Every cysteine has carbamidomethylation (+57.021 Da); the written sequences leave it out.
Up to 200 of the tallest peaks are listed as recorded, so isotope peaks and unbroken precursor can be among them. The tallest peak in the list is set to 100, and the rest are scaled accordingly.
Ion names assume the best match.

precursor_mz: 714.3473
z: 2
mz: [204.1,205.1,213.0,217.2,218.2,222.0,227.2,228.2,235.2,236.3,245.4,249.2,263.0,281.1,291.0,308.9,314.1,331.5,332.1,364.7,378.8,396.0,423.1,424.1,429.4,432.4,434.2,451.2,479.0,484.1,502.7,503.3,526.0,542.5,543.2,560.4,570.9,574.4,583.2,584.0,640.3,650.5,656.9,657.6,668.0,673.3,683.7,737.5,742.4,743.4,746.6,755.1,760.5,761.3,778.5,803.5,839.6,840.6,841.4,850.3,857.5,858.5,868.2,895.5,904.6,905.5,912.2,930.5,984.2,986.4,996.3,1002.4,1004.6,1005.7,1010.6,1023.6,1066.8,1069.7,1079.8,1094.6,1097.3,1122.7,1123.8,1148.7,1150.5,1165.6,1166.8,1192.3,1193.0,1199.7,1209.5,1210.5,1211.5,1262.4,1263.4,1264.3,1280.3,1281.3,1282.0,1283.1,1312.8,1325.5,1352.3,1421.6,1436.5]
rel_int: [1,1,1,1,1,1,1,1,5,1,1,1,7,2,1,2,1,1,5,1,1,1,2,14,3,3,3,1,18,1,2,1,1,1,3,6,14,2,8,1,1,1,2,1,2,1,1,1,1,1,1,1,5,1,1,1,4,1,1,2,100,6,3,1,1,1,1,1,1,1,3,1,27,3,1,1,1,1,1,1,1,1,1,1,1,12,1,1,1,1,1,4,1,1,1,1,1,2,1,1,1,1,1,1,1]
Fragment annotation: none
Sequence: no reliable match

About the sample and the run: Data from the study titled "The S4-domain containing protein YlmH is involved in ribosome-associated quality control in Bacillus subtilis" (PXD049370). The biological material was derived from Bacillus subtilis subsp. subtilis str. 168. Sample details: strain: 168; material: cells; medium: LB; extract: anti-FLAG affinity pull-down, in-gel tryptic digest. The digestion used trypsin. The instrument was Q Exactive Plus. Low-resolution MS/MS; allow 0.5 m/z on fragment masses.